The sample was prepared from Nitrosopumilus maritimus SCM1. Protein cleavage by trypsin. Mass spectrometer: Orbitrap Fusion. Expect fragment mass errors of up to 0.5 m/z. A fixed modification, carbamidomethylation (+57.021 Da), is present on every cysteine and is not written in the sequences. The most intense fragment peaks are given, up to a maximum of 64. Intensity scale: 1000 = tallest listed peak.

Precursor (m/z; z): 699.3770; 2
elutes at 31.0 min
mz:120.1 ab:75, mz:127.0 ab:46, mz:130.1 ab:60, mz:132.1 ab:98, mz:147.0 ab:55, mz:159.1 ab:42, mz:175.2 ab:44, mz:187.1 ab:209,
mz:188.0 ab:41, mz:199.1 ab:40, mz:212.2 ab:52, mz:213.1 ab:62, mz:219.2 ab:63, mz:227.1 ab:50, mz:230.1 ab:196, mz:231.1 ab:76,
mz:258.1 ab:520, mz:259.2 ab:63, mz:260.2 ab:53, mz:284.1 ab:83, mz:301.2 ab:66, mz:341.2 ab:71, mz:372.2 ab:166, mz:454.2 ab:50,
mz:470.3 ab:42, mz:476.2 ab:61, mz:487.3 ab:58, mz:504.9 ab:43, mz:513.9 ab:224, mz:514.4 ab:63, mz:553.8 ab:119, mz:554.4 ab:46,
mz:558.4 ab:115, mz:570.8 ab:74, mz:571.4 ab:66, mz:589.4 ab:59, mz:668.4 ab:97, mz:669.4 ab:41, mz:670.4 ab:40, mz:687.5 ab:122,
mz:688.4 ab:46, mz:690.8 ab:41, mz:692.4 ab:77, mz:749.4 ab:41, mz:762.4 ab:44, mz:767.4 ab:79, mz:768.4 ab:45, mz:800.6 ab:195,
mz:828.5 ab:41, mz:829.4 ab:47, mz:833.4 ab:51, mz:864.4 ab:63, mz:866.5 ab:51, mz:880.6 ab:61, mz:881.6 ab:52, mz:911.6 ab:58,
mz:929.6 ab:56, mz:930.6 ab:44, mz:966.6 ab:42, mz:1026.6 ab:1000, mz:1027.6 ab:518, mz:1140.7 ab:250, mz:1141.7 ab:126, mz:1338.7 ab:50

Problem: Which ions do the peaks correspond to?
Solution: y1 +K (147.0), y4 +QVL (487.3), y5 +A (558.4), y6 +E (687.5), y7 +L (800.6), y8 +E (929.6), y9 +P (1026.6), y9++ (513.9), y10 +N (1140.7), y10++ (570.8), b2 +AW (258.1), b3 +N (372.2), y1-NH3 (130.1), y4-NH3 (470.3), a2 (230.1), imm W (159.1), y6 isotope (688.4), y9 isotope (1027.6), y10 isotope (1141.7)

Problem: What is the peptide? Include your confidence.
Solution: AWNPELEAQVLK (confidence 99%)

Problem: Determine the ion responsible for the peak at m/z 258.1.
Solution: m/z 258.1 represents b2, namely the first 2 residues (AW), charge 1+.